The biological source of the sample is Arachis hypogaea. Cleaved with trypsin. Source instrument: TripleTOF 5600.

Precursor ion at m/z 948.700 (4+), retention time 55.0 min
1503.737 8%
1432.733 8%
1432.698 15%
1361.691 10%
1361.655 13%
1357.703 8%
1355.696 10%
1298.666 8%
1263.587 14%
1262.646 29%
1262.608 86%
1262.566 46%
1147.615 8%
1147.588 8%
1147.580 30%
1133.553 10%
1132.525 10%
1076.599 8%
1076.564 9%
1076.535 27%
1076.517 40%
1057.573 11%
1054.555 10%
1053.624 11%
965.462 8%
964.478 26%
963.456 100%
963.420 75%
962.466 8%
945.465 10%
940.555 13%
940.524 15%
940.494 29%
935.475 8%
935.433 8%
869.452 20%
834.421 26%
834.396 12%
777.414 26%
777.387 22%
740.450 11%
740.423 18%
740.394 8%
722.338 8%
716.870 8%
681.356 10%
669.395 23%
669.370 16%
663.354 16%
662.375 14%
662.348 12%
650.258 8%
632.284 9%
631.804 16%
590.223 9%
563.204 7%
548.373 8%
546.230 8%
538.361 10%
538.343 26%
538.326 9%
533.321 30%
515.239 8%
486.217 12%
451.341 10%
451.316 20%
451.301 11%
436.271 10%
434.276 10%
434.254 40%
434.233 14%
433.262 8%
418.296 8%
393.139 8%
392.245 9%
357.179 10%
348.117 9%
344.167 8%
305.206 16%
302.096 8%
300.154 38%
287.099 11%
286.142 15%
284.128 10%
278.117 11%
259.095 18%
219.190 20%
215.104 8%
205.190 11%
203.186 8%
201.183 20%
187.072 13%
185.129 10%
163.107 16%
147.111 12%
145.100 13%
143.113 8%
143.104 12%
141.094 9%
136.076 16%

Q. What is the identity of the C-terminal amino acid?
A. Lysine [K].

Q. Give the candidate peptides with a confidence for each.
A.
  (itraq8)-EVEDGELADVAAVSAGNNYEVGNMIAEAMSK(itraq8) - 0.99

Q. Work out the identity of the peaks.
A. 451.316 is y1, 538.343 is y2, 669.395 is y3, 740.423 is y4, 869.452 is y5, 940.494 is y6, 1298.666 is y9, 1355.696 is y10, 434.254 is b1, 533.321 is b2, 662.375 is b3, 777.387 is b4, 834.421 is b5, 963.456 is b6, 1076.535 is b7, 1147.580 is b8, 1262.608 is b9, 1361.691 is b10, 1432.698 is b11, 1503.737 is b12, 945.465 is b6-18, 286.142 is internal ADV, 300.154 is internal GEL, 302.096 is internal EDG, 357.179 is internal ADVA, 136.076 is immonium Y, 305.206 is tag ion

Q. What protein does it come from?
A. RuBisCO large subunit-binding protein subunit beta (Ahy_A07g036963, A0A445CHI2), residues 194 to 224 (other genes whose proteins hold it: 1).